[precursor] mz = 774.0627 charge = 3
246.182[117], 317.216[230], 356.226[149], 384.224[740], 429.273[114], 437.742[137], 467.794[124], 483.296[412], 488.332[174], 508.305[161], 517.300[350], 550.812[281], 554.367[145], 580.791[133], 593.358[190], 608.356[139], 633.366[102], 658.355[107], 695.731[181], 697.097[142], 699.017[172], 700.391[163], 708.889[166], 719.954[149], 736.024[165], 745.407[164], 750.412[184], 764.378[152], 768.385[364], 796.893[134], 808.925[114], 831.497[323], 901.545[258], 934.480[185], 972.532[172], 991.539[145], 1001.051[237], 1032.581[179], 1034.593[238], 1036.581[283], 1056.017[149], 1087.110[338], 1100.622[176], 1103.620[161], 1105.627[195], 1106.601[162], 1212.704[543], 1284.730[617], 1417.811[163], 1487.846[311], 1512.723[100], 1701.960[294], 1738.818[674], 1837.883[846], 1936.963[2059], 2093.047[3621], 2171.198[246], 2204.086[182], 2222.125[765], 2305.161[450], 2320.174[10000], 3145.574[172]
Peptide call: unassigned
Observed mass: 2319.166 Da

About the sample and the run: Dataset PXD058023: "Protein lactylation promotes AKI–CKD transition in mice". Derived from Mus musculus. Conditions of this sample: material: kidney. Protease: trypsin. Spectrometer: timsTOF Pro. The software merged each recognised isotope cluster into one peak at charge 1.